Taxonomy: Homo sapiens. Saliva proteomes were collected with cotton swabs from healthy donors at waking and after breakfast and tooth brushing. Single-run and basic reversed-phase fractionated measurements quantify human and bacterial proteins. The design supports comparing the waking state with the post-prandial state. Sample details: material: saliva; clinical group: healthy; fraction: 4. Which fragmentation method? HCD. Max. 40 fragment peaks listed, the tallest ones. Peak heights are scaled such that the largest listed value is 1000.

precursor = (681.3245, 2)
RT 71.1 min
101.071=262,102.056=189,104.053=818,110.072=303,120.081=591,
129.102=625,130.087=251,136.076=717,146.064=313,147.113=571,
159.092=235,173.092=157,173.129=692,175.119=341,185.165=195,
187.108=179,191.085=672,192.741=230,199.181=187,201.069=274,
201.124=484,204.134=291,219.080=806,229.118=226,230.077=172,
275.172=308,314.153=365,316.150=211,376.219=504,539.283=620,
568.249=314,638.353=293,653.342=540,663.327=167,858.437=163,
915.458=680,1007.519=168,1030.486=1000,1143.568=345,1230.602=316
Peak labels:
y1	147.11
y2	204.13
y3	275.17
y4	376.22
y5	539.28
y6	638.35
y8	858.44
y9	915.46
y10	1030.49
y11	1143.57
y12	1230.60
b2	219.08
y1-H2O	129.10
y1-NH3	130.09
y2-NH3	187.11
b2-H2O	201.07
b3-H2O	314.15
a2	191.09
internal-TA	173.09
internal-SL-CO	173.13
internal-SL	201.12
internal-LD	229.12
internal-DGG	230.08
internal-SLD	316.15
M immonium	104.05
Y immonium	136.08
Putative IDs:
#1 MSLDGGYVYTAGK, probability 99%
Molecular formula: C60H92N14O20S
Calculated mass: 1360.6333 Da
Error: +0.8 ppm
Matched intensity: 74%
Precursor neutral mass: 1360.634 Da